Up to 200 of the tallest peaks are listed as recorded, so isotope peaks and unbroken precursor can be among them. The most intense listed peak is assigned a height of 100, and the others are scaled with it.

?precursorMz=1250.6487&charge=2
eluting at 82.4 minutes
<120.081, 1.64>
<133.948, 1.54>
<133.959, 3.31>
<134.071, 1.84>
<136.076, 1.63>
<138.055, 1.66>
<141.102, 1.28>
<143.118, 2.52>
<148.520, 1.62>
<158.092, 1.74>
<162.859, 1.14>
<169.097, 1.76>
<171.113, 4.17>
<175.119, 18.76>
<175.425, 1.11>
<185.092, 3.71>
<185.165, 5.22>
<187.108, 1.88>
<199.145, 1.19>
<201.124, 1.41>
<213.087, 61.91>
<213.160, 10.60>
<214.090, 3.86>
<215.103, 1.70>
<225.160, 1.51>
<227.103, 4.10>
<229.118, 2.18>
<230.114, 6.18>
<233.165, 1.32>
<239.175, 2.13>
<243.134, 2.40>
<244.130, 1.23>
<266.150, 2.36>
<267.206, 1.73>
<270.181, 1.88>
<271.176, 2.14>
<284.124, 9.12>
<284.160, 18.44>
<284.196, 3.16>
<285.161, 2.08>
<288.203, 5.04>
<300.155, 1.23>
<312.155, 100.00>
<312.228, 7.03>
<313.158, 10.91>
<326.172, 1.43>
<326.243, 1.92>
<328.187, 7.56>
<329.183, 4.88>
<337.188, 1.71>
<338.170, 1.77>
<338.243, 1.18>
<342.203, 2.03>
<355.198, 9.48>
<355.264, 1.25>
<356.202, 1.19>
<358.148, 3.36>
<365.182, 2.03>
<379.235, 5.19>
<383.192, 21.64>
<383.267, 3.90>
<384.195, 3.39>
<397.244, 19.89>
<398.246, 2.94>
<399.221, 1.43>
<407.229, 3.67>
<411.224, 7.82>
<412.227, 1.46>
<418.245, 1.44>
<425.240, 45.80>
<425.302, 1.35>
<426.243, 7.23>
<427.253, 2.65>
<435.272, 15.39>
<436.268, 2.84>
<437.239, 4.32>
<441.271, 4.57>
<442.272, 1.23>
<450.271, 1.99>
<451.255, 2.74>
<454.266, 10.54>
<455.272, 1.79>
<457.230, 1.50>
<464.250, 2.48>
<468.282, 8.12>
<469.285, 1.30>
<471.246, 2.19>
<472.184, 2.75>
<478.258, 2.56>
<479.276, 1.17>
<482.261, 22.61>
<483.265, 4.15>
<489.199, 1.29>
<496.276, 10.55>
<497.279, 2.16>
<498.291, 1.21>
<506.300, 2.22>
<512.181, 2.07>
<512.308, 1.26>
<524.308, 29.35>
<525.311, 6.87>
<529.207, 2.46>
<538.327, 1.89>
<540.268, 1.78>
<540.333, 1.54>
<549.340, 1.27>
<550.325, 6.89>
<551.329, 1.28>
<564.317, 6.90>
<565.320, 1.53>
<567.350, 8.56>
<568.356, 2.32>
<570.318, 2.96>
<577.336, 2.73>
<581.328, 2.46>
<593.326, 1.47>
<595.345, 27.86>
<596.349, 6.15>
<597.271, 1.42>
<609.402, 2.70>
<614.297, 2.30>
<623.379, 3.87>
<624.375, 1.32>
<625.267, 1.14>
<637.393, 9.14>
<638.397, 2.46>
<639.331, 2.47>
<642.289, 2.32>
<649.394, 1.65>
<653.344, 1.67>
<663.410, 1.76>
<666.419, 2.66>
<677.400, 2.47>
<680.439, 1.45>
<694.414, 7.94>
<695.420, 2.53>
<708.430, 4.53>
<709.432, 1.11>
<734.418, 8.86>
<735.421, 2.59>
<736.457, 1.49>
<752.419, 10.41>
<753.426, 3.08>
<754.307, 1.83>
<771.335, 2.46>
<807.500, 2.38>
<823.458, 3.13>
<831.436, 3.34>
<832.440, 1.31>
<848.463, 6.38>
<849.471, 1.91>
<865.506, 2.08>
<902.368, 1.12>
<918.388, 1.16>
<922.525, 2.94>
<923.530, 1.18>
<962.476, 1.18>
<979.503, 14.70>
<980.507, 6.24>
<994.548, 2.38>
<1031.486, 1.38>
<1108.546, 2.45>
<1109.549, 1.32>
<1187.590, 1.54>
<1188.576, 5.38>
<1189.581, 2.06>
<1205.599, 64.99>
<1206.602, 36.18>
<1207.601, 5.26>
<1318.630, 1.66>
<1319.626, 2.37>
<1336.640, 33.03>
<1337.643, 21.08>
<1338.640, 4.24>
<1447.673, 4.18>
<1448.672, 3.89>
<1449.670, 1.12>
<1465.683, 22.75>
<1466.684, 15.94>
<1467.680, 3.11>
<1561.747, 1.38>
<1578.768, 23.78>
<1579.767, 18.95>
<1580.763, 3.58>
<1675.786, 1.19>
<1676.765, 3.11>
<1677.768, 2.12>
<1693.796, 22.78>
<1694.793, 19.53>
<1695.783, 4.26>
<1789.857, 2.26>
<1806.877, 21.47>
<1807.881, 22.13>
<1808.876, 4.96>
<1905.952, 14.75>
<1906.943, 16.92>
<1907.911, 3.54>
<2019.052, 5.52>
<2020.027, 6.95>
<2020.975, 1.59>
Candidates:
- VAPDVIVLDLEMPEMNGIEFLR: 99%
Mass error: +3.0 ppm | Protein match: Protein-glutamate methylesterase/protein-glutamine glutaminase (cheB, P62646) | Order not shown by the fragments: V1-A2, P3-D4
Peak labels: 312.155: internal-PDV, 1205.599: y10+, 213.087: internal-PD, 425.240: internal-PDVI, 1206.602: y10+ isotope, 1336.640: y11+, 524.308: internal-PDVIV, 595.345: b6+, 1578.768: y13+, 1693.796: y14+, 1465.683: y12+, 482.261: b5+, 1807.881: y15+ isotope, 383.192: b4+, 1806.877: y15+, 1337.643: y11+ isotope, 1694.793: y14+ isotope, 1579.767: y13+ isotope, 175.119: y1+, 1906.943: y16+ isotope, 1466.684: y12+ isotope, 435.272: y3+, 1905.952: y16+, 979.503: y8+, 313.158: internal-PDV isotope, 213.160: internal-VI, 454.266: a5+, 355.198: a4+, 637.393: internal-PDVIVL, 284.124: internal-APD, 734.418: y6+, 567.350: a6+, 694.414: b7+, 328.187: internal-DVI, 426.243: internal-PDVI isotope, 312.228: internal-VIV, 564.317: y4+, 525.311: internal-PDVIV isotope, 848.463: y7+, 980.507: y8+ isotope, 596.349: b6+ isotope, 1188.576: y10-NH3+, 1207.601: y10+ 2nd isotope, 185.165: internal-VI-CO, 288.203: y2+, 1808.876: y15+ 2nd isotope, 441.271: internal-IVLD, 1695.783: y14+ 2nd isotope, 1338.640: y11+ 2nd isotope, 1447.673: y12-H2O+, 171.113: b2+, 483.265: b5+ isotope, 227.103: internal-PE, 1448.672: y12-H2O+ isotope, 214.090: internal-PD isotope, 185.092: internal-PD-CO, 1580.763: y13+ 2nd isotope, 384.195: b4+ isotope, 831.436: y7-NH3+, 1467.680: y12+ 2nd isotope, 1676.765: y14-NH3+, 922.525: b9+, 472.184: internal-PEMN, 577.336: b6-H2O+, 666.419: a7+, 427.253: internal-DVIV, 735.421: y6+ isotope, 695.420: b7+ isotope, 143.118: a2+, 464.250: b5-H2O+, 677.400: y5+, 529.207: internal-PEMNG, 638.397: internal-PDVIVL isotope, 1108.546: y9+, 243.134: internal-LE, 807.500: b8+, 1319.626: y11-H2O+ isotope, 568.356: a6+ isotope, 642.289: internal-PEMNGI, 1789.857: y15-NH3+, 471.246: internal-LDLE, 229.118: internal-LD, 271.176: y2-NH3+, 1677.768: y14-NH3+ isotope, 1189.581: y10-NH3+ isotope, 365.182: b4-H2O+, 342.203: internal-LDL, 326.243: internal-IVL, 849.471: y7+ isotope, 187.108: internal-DV-CO, 455.272: a5+ isotope, 169.097: internal-AP, 158.092: y1-NH3+, 215.103: internal-DV, 1318.630: y11-H2O+, 120.081: immonium F, 1187.590: y10-H2O+, 565.320: y4+ isotope, 418.245: y3-NH3+, 201.124: internal-LD-CO, 1561.747: y13-NH3+, 1109.549: y9+ isotope, 832.440: y7-NH3+ isotope, 489.199: internal-DLEM, 141.102: internal-AP-CO, 300.155: internal-GIE, 442.272: internal-IVLD isotope, 1675.786: y14-H2O+, 356.202: a4+ isotope, 923.530: b9+ isotope, 962.476: y8-NH3+, 1449.670: y12-H2O+ 2nd isotope

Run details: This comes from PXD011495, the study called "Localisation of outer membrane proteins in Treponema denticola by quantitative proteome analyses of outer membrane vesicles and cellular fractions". Species: Treponema denticola ATCC 35405. Protein cleavage by trypsin. Data were collected with HCD fragmentation on Q Exactive.